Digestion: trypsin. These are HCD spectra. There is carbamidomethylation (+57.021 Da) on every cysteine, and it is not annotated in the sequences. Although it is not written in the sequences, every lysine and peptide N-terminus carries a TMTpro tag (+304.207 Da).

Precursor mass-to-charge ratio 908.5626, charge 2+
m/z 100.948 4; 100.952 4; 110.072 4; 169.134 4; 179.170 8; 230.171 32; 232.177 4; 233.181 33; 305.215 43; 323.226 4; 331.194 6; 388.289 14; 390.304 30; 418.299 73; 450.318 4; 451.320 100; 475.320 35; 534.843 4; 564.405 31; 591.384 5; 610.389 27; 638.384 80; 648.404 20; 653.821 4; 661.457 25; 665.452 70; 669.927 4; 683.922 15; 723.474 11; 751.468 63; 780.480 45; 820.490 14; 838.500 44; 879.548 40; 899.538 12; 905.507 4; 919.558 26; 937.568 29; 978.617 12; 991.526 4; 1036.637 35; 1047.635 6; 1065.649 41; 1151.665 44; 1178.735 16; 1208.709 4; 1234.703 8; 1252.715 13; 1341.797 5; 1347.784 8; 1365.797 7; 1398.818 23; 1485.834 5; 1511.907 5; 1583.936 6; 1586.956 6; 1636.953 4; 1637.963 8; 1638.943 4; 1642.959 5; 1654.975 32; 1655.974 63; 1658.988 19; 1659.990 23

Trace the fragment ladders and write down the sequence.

Precursor neutral mass is 1815.111 Da (m/z 908.5626, charge state 2+).

y series from the C-terminal end, starting value H2O + H+ (19.018):
y1 451.320: +432.302 = K(+304.21)
y2 564.405: +113.085 = L/I
y3 665.452: +101.047 = T
y4 780.480: +115.028 = D
y5 879.548: +99.068 = V
y6 978.617: +99.069 = V
y7 1065.649: +87.032 = S
y8 1178.735: +113.086 = L/I
y9 1341.797: +163.062 = Y
y10 1398.818: +57.021 = G
How far from the last y ion to MH+? 417.30 = L/I with the terminal +304.21

Stepping through the b ions from the N-terminus, beginning from a proton (1.007):
b1 418.299: +417.292 = L/I with the terminal +304.21
b2 475.320: +57.021 = G
b3 638.384: +163.064 = Y
b4 751.468: +113.084 = L/I
b5 838.500: +87.032 = S
b6 937.568: +99.068 = V
b7 1036.637: +99.069 = V
b8 1151.665: +115.028 = D
b9 1252.715: +101.050 = T
b10 1365.797: +113.082 = L/I
From the end of the b ladder to the whole peptide (MH+, less water): 432.31 = K(+304.21)

It matches LGYISVVDTLK, which is 1815.100 Da by calculation. Note that the steps do not separate L from I.

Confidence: 0.99
Peak annotations: 451.320 y1, 564.405 y2, 665.452 y3, 780.480 y4, 879.548 y5, 978.617 y6, 1065.649 y7, 1178.735 y8, 1341.797 y9, 1398.818 y10, 418.299 b1, 475.320 b2, 638.384 b3, 751.468 b4, 838.500 b5, 937.568 b6, 1036.637 b7, 1151.665 b8, 1252.715 b9, 1365.797 b10, 1047.635 y7-H2O, 820.490 b5-H2O, 919.558 b6-H2O, 1234.703 b9-H2O, 1347.784 b10-H2O, 390.304 a1, 610.389 a3, 723.474 a4, 305.215 cleaved tag